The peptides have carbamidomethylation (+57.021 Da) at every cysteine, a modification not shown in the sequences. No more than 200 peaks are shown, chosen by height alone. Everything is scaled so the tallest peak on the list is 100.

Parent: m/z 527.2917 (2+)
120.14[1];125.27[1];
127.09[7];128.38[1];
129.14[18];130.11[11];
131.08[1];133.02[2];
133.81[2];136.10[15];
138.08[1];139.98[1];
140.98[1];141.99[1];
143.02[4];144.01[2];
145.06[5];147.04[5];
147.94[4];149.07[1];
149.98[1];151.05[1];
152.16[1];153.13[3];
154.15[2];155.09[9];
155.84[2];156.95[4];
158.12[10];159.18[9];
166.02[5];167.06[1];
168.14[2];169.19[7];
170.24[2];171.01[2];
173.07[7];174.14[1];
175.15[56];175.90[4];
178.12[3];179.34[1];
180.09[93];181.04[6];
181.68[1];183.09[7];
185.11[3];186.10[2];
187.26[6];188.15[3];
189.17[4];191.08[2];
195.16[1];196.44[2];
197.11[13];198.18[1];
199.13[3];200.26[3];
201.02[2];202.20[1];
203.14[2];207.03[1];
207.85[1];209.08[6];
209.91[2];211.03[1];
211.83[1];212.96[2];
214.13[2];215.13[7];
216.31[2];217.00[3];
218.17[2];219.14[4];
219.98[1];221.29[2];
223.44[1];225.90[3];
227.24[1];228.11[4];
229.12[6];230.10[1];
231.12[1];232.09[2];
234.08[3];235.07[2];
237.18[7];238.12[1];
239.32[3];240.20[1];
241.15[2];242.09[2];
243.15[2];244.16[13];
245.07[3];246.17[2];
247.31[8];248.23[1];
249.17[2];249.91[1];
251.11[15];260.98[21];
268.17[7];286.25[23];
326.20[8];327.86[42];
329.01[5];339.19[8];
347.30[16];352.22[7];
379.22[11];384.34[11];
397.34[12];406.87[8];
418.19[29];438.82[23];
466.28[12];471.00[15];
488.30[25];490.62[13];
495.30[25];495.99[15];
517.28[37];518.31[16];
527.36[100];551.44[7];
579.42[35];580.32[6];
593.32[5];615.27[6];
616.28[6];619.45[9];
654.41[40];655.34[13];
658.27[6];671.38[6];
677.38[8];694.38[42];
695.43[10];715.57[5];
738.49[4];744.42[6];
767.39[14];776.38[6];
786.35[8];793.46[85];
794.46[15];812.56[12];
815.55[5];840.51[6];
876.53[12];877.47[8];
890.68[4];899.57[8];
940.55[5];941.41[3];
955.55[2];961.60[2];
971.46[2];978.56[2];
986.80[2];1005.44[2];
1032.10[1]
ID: LM(+15.99)VDLYKR
Reliability: very strong, 99%
Next best: none close
Theoretical neutral mass: 1052.5689 Da
Mass error: -0.0 ppm
Intensity explained: 25%
Bond coverage: 6 of 7
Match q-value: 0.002
Measured neutral mass: 1052.569 Da
Stretches of unproven order: Y6-K7
Peak identities: y1 175.15, y3 466.28, y4 579.42, y5 694.38, y6 793.46, y6(2+) 397.34, y7 940.55, y7(2+) 471.00, y1-17 158.12, y2-17 286.25, y5-17 677.38, imm. Y 136.10, y4 iso1 580.32, y5 iso1 695.43, y6 iso1 794.46, y7 iso1 941.41

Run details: Organism: Mycolicibacterium smegmatis. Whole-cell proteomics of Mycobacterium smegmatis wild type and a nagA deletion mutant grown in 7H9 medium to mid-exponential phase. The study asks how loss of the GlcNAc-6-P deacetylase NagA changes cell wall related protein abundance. Sample conditions: material: whole cells; medium: Middlebrook 7H9; time: mid-exponential phase (OD600 0.8); genotype: nagA deletion mutant. Protein cleavage by trypsin. Spectra were acquired on Orbitrap Fusion. Fragment tolerance: 0.5 m/z.